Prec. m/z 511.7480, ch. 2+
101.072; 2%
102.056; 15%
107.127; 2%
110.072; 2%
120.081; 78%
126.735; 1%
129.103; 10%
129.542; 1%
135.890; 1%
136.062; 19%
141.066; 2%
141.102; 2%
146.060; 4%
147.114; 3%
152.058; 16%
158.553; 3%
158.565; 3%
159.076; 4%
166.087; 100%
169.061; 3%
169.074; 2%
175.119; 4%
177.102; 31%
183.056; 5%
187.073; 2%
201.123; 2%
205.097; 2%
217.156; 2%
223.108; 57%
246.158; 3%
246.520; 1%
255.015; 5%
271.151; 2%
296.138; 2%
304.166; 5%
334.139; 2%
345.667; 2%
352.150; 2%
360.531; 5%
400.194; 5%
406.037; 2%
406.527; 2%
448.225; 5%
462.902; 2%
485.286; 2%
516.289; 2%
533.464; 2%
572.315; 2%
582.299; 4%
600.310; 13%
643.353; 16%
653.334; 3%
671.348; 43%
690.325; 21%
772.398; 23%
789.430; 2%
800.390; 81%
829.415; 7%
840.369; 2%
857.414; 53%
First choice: NRELSAEGF (prob. 99%)
PTMs: none
Elemental formula: C43H67N13O16
Precursor error: -1.4 ppm
Explained intensity: 74%
Backbone bonds with an ion: 6 of 8
From protein: 6-phosphogluconate dehydrogenase, decarboxylating (gnd, P00350)
Protein's organism: Escherichia coli
Measured neutral mass: 1021.481 Da
Order taken from the database: N1-R2, L4-S5
Annotation: {"imm E": 102.056, "imm F": 120.081, "int SA-H2O": 141.066, "int SA": 159.076, "y1": 166.087, "int EG-H2O": 169.061, "int EG": 187.073, "int LS": 201.123, "y2-H2O": 205.097, "y2": 223.108, "b2": 271.151, "y3-H2O": 334.139, "y3": 352.150, "b3": 400.194, "a5": 572.315, "b5-H2O": 582.299, "b5": 600.310, "a6": 643.353, "b6-H2O": 653.334, "b6": 671.348, "a7": 772.398, "b7": 800.390, "a8": 829.415, "b8": 857.414}

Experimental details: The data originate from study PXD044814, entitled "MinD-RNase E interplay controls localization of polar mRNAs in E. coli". This one is from Escherichia coli. The digesting enzyme was trypsin. Instrument | Q Exactive Plus. Multiply charged fragments may be listed at their singly charged m/z, since the data were charge-deconvoluted.